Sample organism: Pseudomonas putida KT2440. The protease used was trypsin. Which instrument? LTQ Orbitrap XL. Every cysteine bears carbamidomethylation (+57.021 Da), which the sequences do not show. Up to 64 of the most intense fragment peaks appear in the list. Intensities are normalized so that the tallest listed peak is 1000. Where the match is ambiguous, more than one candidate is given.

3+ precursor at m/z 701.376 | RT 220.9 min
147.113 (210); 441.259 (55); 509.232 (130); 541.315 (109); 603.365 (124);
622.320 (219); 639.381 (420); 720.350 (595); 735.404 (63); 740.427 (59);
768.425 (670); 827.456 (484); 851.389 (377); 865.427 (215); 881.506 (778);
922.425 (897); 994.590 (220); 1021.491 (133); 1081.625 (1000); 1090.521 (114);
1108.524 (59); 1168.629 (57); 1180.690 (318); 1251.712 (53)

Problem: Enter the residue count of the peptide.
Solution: Peptide length = 18 residues.

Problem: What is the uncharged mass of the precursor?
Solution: Mass (neutral) 2101.106 Da, computed as (m/z − 1.00728) × 3.

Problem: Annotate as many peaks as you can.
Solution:
147.113  y1 +K
639.381  y5
768.425  y6 +E
881.506  y7 +I
441.259  y7^2
994.590  y8 +L
1081.625  y9 +S
541.315  y9^2
1180.690  y10 +V
720.350  b6
851.389  b7 +M
922.425  b8 +A
1021.491  b9 +V
1108.524  b10 +S
865.427  b15^2
1090.521  b10-18
509.232  internal-IEHE

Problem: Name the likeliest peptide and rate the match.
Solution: KAMFQNMAVSLIEHELIK
Probability: 99%
Probable co-eluting peptide: VSEFIHFACTSEDINNLSHALMLR [z=4] - y5 603.365, y6 740.427, y7 827.456, y10 1168.629